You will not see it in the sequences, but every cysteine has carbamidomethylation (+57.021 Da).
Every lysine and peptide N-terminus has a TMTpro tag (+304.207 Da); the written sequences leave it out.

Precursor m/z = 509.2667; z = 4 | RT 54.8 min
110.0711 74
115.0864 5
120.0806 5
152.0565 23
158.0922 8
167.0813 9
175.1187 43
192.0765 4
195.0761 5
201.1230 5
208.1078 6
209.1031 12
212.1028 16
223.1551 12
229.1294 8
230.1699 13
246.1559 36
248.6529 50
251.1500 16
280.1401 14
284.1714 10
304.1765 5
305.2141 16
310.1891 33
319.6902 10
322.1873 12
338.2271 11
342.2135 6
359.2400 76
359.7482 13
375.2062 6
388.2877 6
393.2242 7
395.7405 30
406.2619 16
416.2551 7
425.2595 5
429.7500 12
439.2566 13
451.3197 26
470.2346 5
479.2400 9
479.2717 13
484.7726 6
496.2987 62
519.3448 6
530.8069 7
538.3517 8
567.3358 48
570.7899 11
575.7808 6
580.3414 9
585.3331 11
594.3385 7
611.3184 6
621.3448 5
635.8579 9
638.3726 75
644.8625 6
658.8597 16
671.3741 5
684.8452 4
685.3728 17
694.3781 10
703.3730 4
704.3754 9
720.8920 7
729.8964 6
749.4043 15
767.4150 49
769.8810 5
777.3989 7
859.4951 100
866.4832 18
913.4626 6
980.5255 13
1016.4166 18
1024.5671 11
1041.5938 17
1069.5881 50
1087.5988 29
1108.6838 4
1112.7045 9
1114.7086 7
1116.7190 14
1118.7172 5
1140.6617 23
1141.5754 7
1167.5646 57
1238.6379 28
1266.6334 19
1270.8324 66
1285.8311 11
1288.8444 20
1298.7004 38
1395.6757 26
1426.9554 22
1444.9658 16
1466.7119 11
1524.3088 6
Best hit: TLRDS(+79.97)PNVEAAHLAR (almost certain, 99%)
Mods: phosphorylation on S5
Theoretical neutral mass: 2033.0380 Da
Precursor mass error: -0.1 ppm
Matched intensity: 55%
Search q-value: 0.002
Protein: Zinc finger transcription factor Trps1 (Trps1, Q925H1)
Residues: 826-840
Taxon: Mus musculus
Order taken from the database: none
Fragment ions: 110.0711: immonium H; 158.0922: y1-NH3; 175.1187: y1; 209.1031: int. AH; 212.1028: int. PN; 223.1551: int. HL-CO; 229.1294: y2-NH3; 246.1559: y2; 248.6529: y4++; 251.1500: int. HL; 280.1401: int. AAH; 284.1714: y5++; 305.2141: whole tag; 319.6902: y6++; 322.1873: int. AHL; 338.2271: b3++; 342.2135: y3-NH3; 359.2400: y3; 375.2062: y7-H2O++; 393.2242: int. AAHL; 395.7405: b4++; 406.2619: b1; 470.2346: b5-H2O++; 479.2400: b5++; 479.2717: y4-NH3; 484.7726: p-H3PO4++++; 496.2987: y4; 519.3448: b2; 567.3358: y5; 575.7808: b7-H2O++; 585.3331: b8-H3PO4++; 621.3448: y6-NH3; 638.3726: y6; 685.3728: b10-H3PO4++; 720.8920: b11-H3PO4++; 749.4043: y7-H2O; 767.4150: y7; 769.8810: b11++; 859.4951: b5-H3PO4; 866.4832: y8; 980.5255: y9; 1298.7004: b9-H3PO4

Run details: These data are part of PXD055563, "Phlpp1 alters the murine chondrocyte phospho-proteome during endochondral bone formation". Species of origin: Mus musculus. Experimental condition: material: chondrocytes; extract: phosphopeptide enriched (Fe-NTA); fraction: 02. The protease used was trypsin. Recorded on Orbitrap Fusion Lumos.